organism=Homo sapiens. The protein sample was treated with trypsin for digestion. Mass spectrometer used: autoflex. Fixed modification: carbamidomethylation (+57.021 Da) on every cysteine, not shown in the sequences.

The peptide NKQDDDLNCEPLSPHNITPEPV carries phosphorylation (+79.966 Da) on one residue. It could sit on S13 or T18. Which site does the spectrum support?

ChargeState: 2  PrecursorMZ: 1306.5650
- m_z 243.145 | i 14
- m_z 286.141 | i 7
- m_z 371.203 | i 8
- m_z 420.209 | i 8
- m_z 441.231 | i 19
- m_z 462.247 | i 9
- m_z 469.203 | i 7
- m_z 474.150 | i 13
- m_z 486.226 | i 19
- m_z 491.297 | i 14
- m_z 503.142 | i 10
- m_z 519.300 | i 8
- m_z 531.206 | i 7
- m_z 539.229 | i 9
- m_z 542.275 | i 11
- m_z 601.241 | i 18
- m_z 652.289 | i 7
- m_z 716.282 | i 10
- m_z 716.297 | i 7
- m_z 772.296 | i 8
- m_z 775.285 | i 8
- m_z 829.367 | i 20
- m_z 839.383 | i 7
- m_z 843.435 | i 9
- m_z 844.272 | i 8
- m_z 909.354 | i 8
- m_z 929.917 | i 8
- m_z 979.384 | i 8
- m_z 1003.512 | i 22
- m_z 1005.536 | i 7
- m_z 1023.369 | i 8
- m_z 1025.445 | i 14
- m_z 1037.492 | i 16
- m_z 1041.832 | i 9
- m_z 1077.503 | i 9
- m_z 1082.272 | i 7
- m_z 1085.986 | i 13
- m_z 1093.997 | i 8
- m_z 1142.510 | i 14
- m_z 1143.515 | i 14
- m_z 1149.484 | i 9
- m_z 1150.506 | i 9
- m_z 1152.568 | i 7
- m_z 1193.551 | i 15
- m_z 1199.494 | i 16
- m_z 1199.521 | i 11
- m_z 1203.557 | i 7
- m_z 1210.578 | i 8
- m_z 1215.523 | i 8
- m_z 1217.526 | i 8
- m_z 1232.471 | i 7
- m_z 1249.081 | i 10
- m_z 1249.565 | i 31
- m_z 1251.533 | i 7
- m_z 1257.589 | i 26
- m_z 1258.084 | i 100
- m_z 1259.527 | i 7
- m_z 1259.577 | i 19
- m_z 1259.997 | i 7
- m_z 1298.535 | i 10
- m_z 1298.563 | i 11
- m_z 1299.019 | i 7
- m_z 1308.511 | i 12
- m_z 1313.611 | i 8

Putting the modification on S13 matches y5 at 542.275, b16²⁺ at 979.384 and y9 at 1003.512; putting it on T18 does not. It sits on S13: NKQDDDLNCEPLS(+79.97)PHNITPEPV.

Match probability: 0.99
Marked peaks:
1249.57: y21²⁺
1257.59: precursor-H3PO4²⁺
1003.51: y9
829.37: b7
486.23: b4
441.23: y4
1199.49: b20²⁺
243.15: b2
1085.99: b19-H3PO4²⁺
542.28: y5
716.28: b6
1150.51: b20-H3PO4²⁺
979.38: b16²⁺
371.20: b3
1232.47: b10
469.20: b4-NH3